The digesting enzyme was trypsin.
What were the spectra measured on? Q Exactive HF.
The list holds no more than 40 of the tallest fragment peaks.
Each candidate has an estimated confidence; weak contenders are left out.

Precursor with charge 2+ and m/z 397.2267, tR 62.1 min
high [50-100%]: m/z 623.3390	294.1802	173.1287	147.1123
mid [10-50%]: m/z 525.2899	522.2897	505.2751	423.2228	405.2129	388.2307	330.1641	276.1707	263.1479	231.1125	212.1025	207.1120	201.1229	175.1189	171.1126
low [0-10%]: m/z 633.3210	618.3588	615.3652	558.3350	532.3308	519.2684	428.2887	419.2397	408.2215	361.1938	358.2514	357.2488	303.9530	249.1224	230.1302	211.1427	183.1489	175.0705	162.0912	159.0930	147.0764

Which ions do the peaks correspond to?
147.11 → y1 +K
294.18 → y2 +F
423.22 → y3 +E
522.29 → y4 +V
623.34 → y5 +T
171.11 → b2 +AV
276.17 → y2-H2O
405.21 → y3-H2O
173.13 → internal-VT-CO
201.12 → internal-VT
330.16 → internal-TVE

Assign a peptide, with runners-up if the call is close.
AVTVEFK
Chance of being right: 0.99

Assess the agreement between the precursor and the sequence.
Theoretical m/z = 397.2264, thus error = +0.9 ppm.